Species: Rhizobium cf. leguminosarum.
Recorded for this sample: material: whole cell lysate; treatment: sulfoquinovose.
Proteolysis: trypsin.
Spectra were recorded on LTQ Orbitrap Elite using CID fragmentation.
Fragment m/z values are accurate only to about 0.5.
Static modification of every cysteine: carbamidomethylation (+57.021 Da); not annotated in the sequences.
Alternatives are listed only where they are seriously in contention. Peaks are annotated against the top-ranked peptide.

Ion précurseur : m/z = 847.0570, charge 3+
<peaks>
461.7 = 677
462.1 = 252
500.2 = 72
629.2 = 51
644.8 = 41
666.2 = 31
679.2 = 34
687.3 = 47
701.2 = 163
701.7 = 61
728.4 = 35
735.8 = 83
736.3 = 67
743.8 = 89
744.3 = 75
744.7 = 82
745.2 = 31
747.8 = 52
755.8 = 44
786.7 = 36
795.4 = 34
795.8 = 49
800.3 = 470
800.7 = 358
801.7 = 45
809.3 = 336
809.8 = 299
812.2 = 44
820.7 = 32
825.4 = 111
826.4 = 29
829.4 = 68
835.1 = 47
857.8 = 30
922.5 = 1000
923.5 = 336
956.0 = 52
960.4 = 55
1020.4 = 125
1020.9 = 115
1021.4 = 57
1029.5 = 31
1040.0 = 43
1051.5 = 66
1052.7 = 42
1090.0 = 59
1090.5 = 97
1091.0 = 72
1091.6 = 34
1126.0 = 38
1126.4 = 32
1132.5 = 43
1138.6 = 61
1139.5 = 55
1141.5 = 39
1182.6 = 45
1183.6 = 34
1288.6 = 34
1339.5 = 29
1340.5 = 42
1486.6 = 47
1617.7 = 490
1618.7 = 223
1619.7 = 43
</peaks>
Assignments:
500.2,y4+
629.2,y5+
728.4,y6+
825.4,y7+
922.5,y8+
461.7,y8++
1051.5,y9+
1138.6,y10+
1141.5,b9+
1288.6,b10+
644.8,b10++
701.2,b11++
1617.7,b13+
809.3,b13++
857.8,b14++
956.0,b16++
1020.4,b17++
735.8,b12-H2O++
800.3,b13-H2O++
826.4,y7+ isotope
923.5,y8+ isotope
1052.7,y9+ isotope
1139.5,y10+ isotope
1618.7,b13+ isotope
Match: SDPDRDYYEFLSEPPVEPVER 0.99
Mods: none
Mass error: -2.3 ppm
Explained intensity: 62%
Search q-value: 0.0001
Stretches of unproven order: S1-E9, P18-R21